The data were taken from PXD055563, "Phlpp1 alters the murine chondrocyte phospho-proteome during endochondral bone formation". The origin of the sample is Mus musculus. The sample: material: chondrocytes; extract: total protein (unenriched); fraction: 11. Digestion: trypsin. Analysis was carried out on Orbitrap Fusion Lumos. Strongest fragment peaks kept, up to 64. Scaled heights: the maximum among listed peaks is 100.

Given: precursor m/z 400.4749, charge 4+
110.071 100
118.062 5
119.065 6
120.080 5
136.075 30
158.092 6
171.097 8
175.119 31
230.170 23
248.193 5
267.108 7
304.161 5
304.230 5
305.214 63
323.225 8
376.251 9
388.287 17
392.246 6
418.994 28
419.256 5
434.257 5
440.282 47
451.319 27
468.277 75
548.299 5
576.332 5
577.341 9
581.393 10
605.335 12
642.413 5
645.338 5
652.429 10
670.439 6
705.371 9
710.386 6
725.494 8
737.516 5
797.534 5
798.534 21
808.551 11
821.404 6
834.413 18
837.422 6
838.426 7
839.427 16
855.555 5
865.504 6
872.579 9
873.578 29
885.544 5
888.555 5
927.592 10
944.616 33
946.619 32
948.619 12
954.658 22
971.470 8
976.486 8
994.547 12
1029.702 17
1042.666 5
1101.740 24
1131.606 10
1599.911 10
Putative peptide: (+304.21)-YHEEK(+304.21)ER
Est. probability: 99%
Molecular formula: C58[13C]14H113N15[15N]4O21; Monoisotopic mass: 1597.8710 Da; Observed mass: 1597.870 Da
Assignments: imm H (110.071), b1+ (468.277), intact tag (305.214), a1+ (440.282), y1+ (175.119), imm Y (136.075), b2+ (605.335), y5+ (994.547), y6+ (1131.606), a2+ (577.341), y4+ (865.504), y1-NH3+ (158.092), y2+ (304.161)